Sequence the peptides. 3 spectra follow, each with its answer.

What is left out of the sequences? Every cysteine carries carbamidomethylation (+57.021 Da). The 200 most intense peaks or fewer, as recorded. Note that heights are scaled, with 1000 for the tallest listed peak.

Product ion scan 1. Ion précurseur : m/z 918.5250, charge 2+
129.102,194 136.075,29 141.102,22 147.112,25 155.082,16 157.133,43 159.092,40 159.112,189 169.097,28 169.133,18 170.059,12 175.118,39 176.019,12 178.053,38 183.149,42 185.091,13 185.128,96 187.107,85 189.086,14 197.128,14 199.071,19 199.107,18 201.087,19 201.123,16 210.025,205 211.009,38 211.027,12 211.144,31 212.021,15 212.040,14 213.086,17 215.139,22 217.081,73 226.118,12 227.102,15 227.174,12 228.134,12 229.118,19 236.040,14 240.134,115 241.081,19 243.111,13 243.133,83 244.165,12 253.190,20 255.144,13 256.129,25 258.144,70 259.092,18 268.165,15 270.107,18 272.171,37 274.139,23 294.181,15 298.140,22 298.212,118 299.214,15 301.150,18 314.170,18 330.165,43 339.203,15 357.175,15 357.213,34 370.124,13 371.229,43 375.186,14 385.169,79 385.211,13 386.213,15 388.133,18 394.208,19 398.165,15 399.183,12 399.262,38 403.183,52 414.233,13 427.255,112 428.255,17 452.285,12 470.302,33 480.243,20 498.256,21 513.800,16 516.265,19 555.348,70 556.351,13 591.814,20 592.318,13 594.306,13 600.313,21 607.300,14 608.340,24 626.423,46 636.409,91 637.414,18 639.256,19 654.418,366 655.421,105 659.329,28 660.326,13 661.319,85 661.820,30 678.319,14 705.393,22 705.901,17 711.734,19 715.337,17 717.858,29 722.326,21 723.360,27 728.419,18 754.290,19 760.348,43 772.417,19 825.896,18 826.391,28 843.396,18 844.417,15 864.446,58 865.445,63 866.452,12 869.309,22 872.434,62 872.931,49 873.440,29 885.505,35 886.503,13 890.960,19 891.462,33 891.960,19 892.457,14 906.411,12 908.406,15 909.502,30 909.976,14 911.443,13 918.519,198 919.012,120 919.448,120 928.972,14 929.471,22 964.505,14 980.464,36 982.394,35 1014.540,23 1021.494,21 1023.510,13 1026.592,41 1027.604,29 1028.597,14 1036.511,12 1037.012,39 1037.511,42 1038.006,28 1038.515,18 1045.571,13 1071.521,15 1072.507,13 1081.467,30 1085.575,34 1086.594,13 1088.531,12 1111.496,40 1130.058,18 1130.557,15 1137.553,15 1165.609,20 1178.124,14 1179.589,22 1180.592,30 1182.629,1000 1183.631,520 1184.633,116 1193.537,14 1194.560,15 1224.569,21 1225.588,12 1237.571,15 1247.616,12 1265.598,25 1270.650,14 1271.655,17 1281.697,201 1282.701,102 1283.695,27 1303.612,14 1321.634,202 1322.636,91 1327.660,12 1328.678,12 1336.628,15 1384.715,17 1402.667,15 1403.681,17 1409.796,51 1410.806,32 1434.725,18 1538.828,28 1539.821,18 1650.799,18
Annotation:
- y1 +R, 175.118
- y2 +P, 272.171
- y3 +N, 386.213
- y5 +CL, 659.329
- y6 +I, 772.417
- y8 +EL, 1014.540
- y9 +A, 1085.575
- y10 +P, 1182.629
- y10(2+), 591.814
- y11 +V, 1281.697
- y12 +K, 1409.796
- y12(2+), 705.393
- y13 +E, 1538.828
- b2 +AL, 185.128
- b3 +L, 298.212
- b4 +E, 427.255
- b5 +K, 555.348
- b6 +V, 654.418
- y2-17, 255.144
- y10-17, 1165.609
- b6-18, 636.409
- a2, 157.133
- a4, 399.262
- a6, 626.423
- precursor(2+), 918.519
- int. PA-28, 141.102
- int. PA, 169.097
- int. VP-28, 169.133
- int. VP, 197.128
- int. AE, 201.087
- int. LE-28, 215.139
- int. LL, 227.174
- int. LN, 228.134
- int. EK-18, 240.134
- int. LE, 243.133
- int. EK, 258.144
- int. VPA, 268.165
- int. PAE, 298.140
- int. AEL, 314.170
- int. EKV-18, 339.203
- int. EKV, 357.213
- int. LEK, 371.229
- int. LEKV, 470.302
- b3 isotope, 299.214
- b4 isotope, 428.255
- b5 isotope, 556.351
- y10(2+) isotope, 592.318
- b6-18 isotope, 637.414
- b6 isotope, 655.421
- y5 isotope, 660.326
- y12(2+) isotope, 705.901
- precursor(2+) isotope, 919.012
- y9 isotope, 1086.594
- y10 isotope, 1183.631
- y10 2nd isotope, 1184.633
- y11 isotope, 1282.701
- y11 2nd isotope, 1283.695
- y12 isotope, 1410.806
- y13 isotope, 1539.821
Top hit: ALLEKVPAELICLNPR [very strong, 99%]
Modified residues: only the fixed ones | Elemental formula: C82H142N22O23S

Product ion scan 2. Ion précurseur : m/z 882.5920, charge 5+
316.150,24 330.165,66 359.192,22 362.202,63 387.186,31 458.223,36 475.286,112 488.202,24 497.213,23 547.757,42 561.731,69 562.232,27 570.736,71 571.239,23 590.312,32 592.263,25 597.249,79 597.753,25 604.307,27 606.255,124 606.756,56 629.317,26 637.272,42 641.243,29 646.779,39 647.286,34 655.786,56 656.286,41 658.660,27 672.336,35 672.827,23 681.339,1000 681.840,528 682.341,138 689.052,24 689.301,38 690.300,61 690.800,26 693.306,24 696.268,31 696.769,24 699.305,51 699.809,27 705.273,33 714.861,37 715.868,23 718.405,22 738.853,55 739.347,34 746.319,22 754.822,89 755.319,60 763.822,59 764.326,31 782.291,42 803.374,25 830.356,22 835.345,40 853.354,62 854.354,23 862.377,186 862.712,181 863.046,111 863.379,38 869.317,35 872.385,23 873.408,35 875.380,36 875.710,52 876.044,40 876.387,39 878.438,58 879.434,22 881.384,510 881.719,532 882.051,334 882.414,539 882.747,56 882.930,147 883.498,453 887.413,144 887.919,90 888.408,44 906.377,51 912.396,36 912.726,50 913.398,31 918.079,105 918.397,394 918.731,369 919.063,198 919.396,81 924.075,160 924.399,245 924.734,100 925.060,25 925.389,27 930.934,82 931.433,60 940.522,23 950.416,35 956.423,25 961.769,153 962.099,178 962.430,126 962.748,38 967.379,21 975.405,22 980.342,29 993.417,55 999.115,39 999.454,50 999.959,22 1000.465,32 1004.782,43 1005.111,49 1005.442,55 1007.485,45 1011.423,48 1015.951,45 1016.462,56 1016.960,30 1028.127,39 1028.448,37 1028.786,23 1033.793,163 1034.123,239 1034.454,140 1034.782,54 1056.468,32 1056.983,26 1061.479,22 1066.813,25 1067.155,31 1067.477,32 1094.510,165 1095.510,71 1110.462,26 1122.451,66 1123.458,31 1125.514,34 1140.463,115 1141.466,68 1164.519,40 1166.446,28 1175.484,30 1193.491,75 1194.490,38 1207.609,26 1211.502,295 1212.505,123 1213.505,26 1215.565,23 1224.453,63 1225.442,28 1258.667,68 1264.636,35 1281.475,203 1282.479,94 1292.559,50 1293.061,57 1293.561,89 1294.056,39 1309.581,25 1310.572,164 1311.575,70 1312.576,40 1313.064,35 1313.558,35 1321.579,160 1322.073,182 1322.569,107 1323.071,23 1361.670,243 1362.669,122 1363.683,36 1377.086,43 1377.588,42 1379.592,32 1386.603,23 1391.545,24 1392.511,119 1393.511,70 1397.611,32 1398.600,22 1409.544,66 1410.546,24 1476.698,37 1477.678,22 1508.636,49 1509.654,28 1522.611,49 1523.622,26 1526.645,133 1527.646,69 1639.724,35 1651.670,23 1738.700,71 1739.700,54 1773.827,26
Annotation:
- y3 +SQK, 362.202
- y4 +I, 475.286
- y5 +D, 590.312
- y6 +K, 718.405
- y7 +C, 878.438
- y8 +E, 1007.485
- y9 +S, 1094.510
- y9(2+), 547.757
- y10(2+) +L, 604.307
- y12 +PG, 1361.670
- y12(2+), 681.339
- y13 +D, 1476.698
- y13(2+), 738.853
- y14(2+) +E, 803.374
- y16 +PA, 1773.827
- y16(2+), 887.413
- y17(2+) +S, 930.934
- y21(2+), 1164.519
- y23(3+) +PC, 862.377
- y24(2+) +G, 1321.579
- y25(3+) +Q, 924.075
- y26(3+) +I, 961.769
- y27(3+) +E, 1004.782
- y28(3+) +S, 1033.793
- y29(3+) +V, 1066.813
- b3 +EKT, 359.192
- b7, 853.354
- b9 +AS, 1011.423
- b10 +E, 1140.463
- b10(2+), 570.736
- b11 +A, 1211.502
- b11(2+), 606.255
- b12 +V, 1310.572
- b12(2+), 655.786
- b13 +S, 1397.611
- b13(2+), 699.305
- b14 +E, 1526.645
- b14(2+), 763.822
- b15 +I, 1639.724
- y12-18(2+), 672.336
- y12-17(2+), 672.827
- y25-17(2+), 1377.086
- b7-18, 835.345
- b8-18, 906.377
- b9-18, 993.417
- b9-18(2+), 497.213
- b10-18, 1122.451
- b10-18(2+), 561.731
- b11-18, 1193.491
- b11-18(2+), 597.249
- b12-18, 1292.559
- b12-18(2+), 646.779
- b13-18, 1379.592
- b13-18(2+), 690.300
- b14-18, 1508.636
- b14-18(2+), 754.822
- int. VSE, 316.150
- int. SEI, 330.165
- int. SEAV, 387.186
- int. SEIQ, 458.223
- b10-18(2+) isotope, 562.232
- b10(2+) isotope, 571.239
- b11-18(2+) isotope, 597.753
- b11(2+) isotope, 606.756
- b12-18(2+) isotope, 647.286
- b12(2+) isotope, 656.286
- y12(2+) isotope, 681.840
- y12(2+) 2nd isotope, 682.341
- b13-18(2+) isotope, 690.800
- b13(2+) isotope, 699.809
- y13(2+) isotope, 739.347
- b14-18(2+) isotope, 755.319
- b14(2+) isotope, 764.326
- b7 isotope, 854.354
- y23(3+) isotope, 862.712
- y23(3+) 2nd isotope, 863.046
- y23(3+) 3rd isotope, 863.379
- y7 isotope, 879.434
- y16(2+) isotope, 887.919
- y16(2+) 2nd isotope, 888.408
- y25(3+) isotope, 924.399
- y25(3+) 2nd isotope, 924.734
- y25(3+) 3rd isotope, 925.060
- y17(2+) isotope, 931.433
- y26(3+) isotope, 962.099
- y26(3+) 2nd isotope, 962.430
- y27(3+) isotope, 1005.111
- y27(3+) 2nd isotope, 1005.442
- y28(3+) isotope, 1034.123
- y28(3+) 2nd isotope, 1034.454
- y28(3+) 3rd isotope, 1034.782
- y29(3+) isotope, 1067.155
- y29(3+) 2nd isotope, 1067.477
- y9 isotope, 1095.510
- b10-18 isotope, 1123.458
- b10 isotope, 1141.466
- b11-18 isotope, 1194.490
- b11 isotope, 1212.505
- b11 2nd isotope, 1213.505
- b12 isotope, 1311.575
- b12 2nd isotope, 1312.576
- b12 3rd isotope, 1313.558
- y24(2+) isotope, 1322.073
- y24(2+) 2nd isotope, 1322.569
- y24(2+) 3rd isotope, 1323.071
- y12 isotope, 1362.669
- y12 2nd isotope, 1363.683
- y25-17(2+) isotope, 1377.588
- b13 isotope, 1398.600
- y13 isotope, 1477.678
- b14-18 isotope, 1509.654
- b14 isotope, 1527.646
Top hit: EKTYDTDASEAVSEIQGPCSENHSPAEDPGLSECKDISQK [very strong, 99%]
Modified residues: only the fixed ones | Elemental formula: C180H282N50O75S2

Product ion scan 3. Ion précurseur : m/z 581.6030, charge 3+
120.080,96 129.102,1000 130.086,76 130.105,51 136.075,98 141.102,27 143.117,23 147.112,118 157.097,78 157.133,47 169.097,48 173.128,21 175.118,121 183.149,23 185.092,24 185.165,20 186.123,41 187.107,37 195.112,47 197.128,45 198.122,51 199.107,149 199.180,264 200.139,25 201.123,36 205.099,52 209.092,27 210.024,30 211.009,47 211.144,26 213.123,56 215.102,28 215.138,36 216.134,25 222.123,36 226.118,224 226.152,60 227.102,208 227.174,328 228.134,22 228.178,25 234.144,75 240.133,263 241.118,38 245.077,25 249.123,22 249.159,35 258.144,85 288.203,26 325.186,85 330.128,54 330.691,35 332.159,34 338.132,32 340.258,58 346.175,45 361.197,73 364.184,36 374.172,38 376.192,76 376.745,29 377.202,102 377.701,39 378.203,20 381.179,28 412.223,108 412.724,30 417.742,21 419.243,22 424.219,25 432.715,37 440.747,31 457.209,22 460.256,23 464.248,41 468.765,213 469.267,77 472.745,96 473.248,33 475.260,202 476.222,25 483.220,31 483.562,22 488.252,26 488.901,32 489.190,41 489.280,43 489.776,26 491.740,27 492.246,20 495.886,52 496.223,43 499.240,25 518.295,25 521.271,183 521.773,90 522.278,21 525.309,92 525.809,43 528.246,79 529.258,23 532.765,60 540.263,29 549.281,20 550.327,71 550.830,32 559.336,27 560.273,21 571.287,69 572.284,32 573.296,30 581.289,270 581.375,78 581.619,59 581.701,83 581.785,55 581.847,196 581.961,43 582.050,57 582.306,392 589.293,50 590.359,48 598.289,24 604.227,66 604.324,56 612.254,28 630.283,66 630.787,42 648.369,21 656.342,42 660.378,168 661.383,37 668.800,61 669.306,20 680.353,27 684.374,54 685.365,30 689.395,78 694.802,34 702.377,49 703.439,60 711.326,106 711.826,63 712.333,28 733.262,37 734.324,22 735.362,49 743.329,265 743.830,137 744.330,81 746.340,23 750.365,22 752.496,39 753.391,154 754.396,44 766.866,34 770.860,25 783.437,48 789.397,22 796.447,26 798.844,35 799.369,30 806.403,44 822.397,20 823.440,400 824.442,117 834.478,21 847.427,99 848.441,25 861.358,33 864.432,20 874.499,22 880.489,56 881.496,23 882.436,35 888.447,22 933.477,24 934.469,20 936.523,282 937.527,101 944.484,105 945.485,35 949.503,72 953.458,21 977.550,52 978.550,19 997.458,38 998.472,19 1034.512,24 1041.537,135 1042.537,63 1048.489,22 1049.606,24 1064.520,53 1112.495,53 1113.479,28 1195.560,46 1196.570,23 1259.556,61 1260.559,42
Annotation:
- y1 +K, 147.112
- y2 +S, 234.144
- y3 +M[+15.9949], 381.179
- y4 +F, 528.246
- y5 +K, 656.342
- y6 +P, 753.391
- y6(2+), 377.202
- y7 +E, 882.436
- y8 +D, 997.458
- y8(2+), 499.240
- y9 +D, 1112.495
- y10 +F, 1259.556
- y10(2+), 630.283
- y11(2+) +E, 694.802
- y12(2+) +P, 743.329
- y12(3+), 495.886
- b2 +KE, 258.144
- b7, 861.358
- b13(2+), 798.844
- y1-18, 129.102
- y1-17, 130.086
- y2-18, 216.134
- y4-64, 464.248
- y6-64, 689.395
- y7-18, 864.432
- y7-18(2+), 432.715
- y8-64, 933.477
- y9-64, 1048.489
- y10-64, 1195.560
- y10-64(2+), 598.289
- y12-64(2+), 711.326
- y12-18(2+), 734.324
- b2-18, 240.133
- b2-17, 241.118
- b3-18(2+), 169.097
- precursor-64(3+), 560.273
- int. PEF, 374.172
- int. PEFD, 489.190
- int. PEFDD, 604.227
- int. PEFDDE, 733.262
- immonium F, 120.080
- y1-18 isotope, 130.105
- y6(2+) isotope, 377.701
- y6(2+) 2nd isotope, 378.203
- y12(3+) isotope, 496.223
- y4 isotope, 529.258
- y10(2+) isotope, 630.787
- y12-64(2+) isotope, 711.826
- y12-64(2+) 2nd isotope, 712.333
- y12(2+) isotope, 743.830
- y12(2+) 2nd isotope, 744.330
- y6 isotope, 754.396
- y8-64 isotope, 934.469
- y8 isotope, 998.472
- y10-64 isotope, 1196.570
- y10 isotope, 1260.559
Top hit: KEPEFDDEPKFM[+15.9949]SK [very strong, 99%]
Modified residues: oxidation on M12 | Elemental formula: C77H115N17O27S

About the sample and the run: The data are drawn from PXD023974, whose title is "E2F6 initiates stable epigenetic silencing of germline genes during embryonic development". Taxon: Mus musculus. The study asks how the transcription factor E2F6, a PRC1.6 subunit, targets DNA methylation silencing to germline genes in early mouse embryonic development. For the proteomics part, anti-HA immunoprecipitations from nuclear extracts of mouse embryonic stem cells stably expressing 3xHA-E2F6 were compared with immunoprecipitations from untransfected control cells to identify E2F6 interaction partners. For these measurements the instrument was Q Exactive Plus.